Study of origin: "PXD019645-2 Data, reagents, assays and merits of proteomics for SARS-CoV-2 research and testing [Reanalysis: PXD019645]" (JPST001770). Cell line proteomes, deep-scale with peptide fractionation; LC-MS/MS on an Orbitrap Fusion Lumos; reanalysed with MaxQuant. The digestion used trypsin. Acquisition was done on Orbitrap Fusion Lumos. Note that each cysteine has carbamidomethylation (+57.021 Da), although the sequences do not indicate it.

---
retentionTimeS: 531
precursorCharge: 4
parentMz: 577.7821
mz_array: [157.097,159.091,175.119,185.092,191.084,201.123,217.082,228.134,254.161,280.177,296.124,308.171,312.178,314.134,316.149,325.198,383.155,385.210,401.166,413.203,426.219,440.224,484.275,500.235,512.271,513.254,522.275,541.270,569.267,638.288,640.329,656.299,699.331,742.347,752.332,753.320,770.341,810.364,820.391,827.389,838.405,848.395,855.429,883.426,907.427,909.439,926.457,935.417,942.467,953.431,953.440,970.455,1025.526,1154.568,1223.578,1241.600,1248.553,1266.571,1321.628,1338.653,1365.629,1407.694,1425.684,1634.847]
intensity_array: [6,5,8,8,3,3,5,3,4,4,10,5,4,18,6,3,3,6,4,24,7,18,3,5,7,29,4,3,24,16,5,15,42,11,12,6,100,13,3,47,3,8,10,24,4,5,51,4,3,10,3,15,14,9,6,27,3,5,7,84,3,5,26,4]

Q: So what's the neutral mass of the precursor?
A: 2307.099 Da. Working: subtract the proton mass 1.00728 from the m/z, then multiply by 4.

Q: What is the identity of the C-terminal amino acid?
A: That is arginine (R).

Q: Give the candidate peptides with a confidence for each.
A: RPADESNLSPSEVVQWSNHR
Assignment confidence: 99%

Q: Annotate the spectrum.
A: {"157.097": "internal SP-CO", "159.091": "imm(W)", "175.119": "y1", "185.092": "internal SP", "201.123": "internal LS", "217.082": "internal ES", "228.134": "internal NL", "254.161": "b2", "296.124": "internal PSE-H2O", "308.171": "b3-NH3", "312.178": "y2", "314.134": "internal PSE", "316.149": "internal SEV", "325.198": "b3", "385.210": "internal LSPS", "401.166": "internal SPSE", "413.203": "internal PSEV", "426.219": "y3", "440.224": "b4", "512.271": "internal PSEVV", "513.254": "y4", "541.270": "a5", "569.267": "b5", "638.288": "b6-H2O", "640.329": "internal PSEVVQ", "656.299": "b6", "699.331": "y5", "742.347": "a7", "752.332": "b7-H2O", "753.320": "b7-NH3", "770.341": "b7", "810.364": "y6-NH3", "827.389": "y6", "855.429": "a8", "883.426": "b8", "909.439": "y7-NH3", "926.457": "y7", "942.467": "a9", "953.431": "b9-NH3", "970.455": "b9", "1025.526": "y8", "1154.568": "y9", "1223.578": "y10-H2O", "1241.600": "y10", "1321.628": "y11-NH3", "1338.653": "y11", "1365.629": "b13-NH3", "1425.684": "y12"}

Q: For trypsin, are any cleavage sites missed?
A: No missed cleavages.

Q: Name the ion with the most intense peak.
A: The peak at m/z 770.341 is the ion b7, which here means the first 7 residues (RPADESN), charge 1+.

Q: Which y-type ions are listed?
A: y1, y2, y3, y4, y5, y6, y7, y8, y9, y10, y11 and y12.